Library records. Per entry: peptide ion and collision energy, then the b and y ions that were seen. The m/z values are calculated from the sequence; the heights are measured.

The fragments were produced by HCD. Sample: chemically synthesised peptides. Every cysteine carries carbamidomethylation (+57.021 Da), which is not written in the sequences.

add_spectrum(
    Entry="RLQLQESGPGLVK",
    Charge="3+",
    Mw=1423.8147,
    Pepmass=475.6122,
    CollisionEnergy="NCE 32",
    Mz=[147.113,199.629,246.181,256.171,257.173,270.192,285.684,320.200,329.200,359.265,384.722,398.251,416.287,428.238,511.335,513.340,570.361,639.394,657.393,768.436,786.436,855.468,912.490,914.494,1027.578,1066.564],
    I=[14,9,12,5,12,17,3,4,2,3,2,100,7,1,62,25,28,32,46,23,36,1,2,3,1,3],
    assignment=["y1","b3(2+)","y2","b4(2+)","y5(2+)","b2","y6(2+)","b5(2+)","y7(2+)","y3","b6(2+)","b3","y4","b7(2+)","b4","y5","y6","b5","y7","b6","y8","b7","b8","y9","y10","b10"]
)

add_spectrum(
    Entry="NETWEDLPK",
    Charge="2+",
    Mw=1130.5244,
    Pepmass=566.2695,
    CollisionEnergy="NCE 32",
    Mz=[147.113,244.093,244.166,345.140,357.250,394.203,444.727,472.277,601.319,787.398,888.446],
    I=[31,51,100,13,25,4,4,24,38,57,79],
    assignment=["y1","b2","y2","b3","y3","y6(2+)","y7(2+)","y4","y5","y6","y7"]
)

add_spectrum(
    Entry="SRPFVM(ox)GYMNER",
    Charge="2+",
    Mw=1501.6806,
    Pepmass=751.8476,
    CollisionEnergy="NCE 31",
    Mz=[175.119,244.140,304.162,418.204,488.262,549.245,587.330,630.281,708.332,734.365,769.330,916.365,954.450,1015.434,1085.491,1199.534,1259.555,1328.576],
    I=[83,100,7,5,6,7,10,51,6,15,24,16,10,11,11,8,53,12],
    assignment=["y1","b2","y2","y3","b4","y4","b5","y10(2+)","y11(2+)","b6","y6","y7","b8","y8","b9","b10","y10","b11"]
)

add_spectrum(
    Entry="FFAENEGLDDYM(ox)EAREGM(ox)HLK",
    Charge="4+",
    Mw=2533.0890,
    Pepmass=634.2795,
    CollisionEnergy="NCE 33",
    Mz=[147.113,260.197,295.144,366.181,397.256,466.216,479.250,495.224,543.772,601.313,609.267,617.289,698.821,738.309,756.334,795.331,813.848,870.390,898.901],
    I=[16,15,43,26,7,4,7,16,14,9,28,31,38,4,37,17,100,16,21],
    assignment=["y1","y2","b2","b3","y3","y11(3+)","y8(2+)","b4","y9(2+)","y5","b5","y10(2+)","y11(2+)","b6","y12(2+)","b7","y13(2+)","y14(2+)","y15(2+)"]
)

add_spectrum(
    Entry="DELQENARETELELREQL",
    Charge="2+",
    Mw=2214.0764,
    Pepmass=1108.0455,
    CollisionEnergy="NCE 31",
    Mz=[245.077,260.160,358.161,486.219,545.304,615.262,658.388,743.897,779.355,787.431,800.342,800.918,865.439,900.515,913.948,929.469,956.443,978.469,986.011,1029.557,1042.498,1050.532,1085.486,1130.605,1186.533,1259.648,1315.576,1428.660,1557.703],
    I=[11,2,5,2,7,2,43,8,3,5,2,24,2,13,19,7,5,14,36,6,14,100,7,9,2,4,8,3,7],
    assignment=["b2","y2","b3","b4","y4","b5","y5","y12(2+)","b13(2+)","y6","b7","y13(2+)","y14(2+)","y7","b15(2+)","y15(2+)","b8","b16(2+)","y16(2+)","y8","b17(2+)","y17(2+)","b9","y9","b10","y10","b11","b12","b13"]
)

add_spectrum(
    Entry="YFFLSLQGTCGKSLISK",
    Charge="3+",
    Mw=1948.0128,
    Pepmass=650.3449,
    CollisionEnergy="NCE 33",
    Mz=[147.113,234.145,311.139,347.229,366.734,446.750,458.207,460.313,497.273,525.784,547.345,589.814,646.356,675.440,689.872,732.461,746.414,819.948,892.492,893.482,993.540,1050.561,1178.620,1291.704,1378.736],
    I=[22,69,100,19,2,3,20,8,3,9,16,20,24,3,70,13,31,38,21,17,15,69,23,6,14],
    assignment=["y1","y2","b2","y3","y7(2+)","y8(2+)","b3","y4","y9(2+)","y10(2+)","y5","y11(2+)","y12(2+)","y6","y13(2+)","y7","y14(2+)","y15(2+)","y8","y16(2+)","y9","y10","y11","y12","y13"]
)